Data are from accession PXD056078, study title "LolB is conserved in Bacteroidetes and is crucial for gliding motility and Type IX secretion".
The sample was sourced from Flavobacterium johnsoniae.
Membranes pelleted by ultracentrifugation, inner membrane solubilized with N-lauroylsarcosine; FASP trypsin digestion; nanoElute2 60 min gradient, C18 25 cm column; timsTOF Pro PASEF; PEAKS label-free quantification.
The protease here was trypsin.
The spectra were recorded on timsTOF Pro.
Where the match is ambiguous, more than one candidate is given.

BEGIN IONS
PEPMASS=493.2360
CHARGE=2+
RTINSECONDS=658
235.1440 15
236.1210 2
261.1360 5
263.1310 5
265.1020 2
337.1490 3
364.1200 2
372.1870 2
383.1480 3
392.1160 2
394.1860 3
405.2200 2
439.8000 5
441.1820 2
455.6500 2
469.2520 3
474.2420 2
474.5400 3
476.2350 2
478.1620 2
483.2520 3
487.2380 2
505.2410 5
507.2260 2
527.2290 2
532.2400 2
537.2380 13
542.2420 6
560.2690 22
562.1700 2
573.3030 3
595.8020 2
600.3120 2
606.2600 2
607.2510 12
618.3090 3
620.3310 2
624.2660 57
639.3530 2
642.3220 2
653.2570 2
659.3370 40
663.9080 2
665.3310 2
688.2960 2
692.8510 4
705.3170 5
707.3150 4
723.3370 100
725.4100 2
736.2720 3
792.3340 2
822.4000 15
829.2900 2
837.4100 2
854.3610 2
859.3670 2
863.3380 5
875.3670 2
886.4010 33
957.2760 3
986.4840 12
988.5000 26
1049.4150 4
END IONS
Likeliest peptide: VYVSM[+15.9949]ENK, 99%
Elemental formula: C42H68N10O15S; Precursor mass error: -1.2 ppm; Share of listed intensity explained: 66%; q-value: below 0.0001; Measured neutral mass: 984.457 Da
Peaks accounted for: 537.2380 y4, 624.2660 y5, 723.3370 y6, 886.4010 y7, 372.1870 y3-H2O, 560.2690 y5-CH4SO, 606.2600 y5-H2O, 607.2510 y5-NH3, 659.3370 y6-CH4SO, 705.3170 y6-H2O, 822.4000 y7-CH4SO, 707.3150 b6-H2O, 235.1440 a2, 364.1200 int SM[+15.9949]E, 478.1620 int SM[+15.9949]EN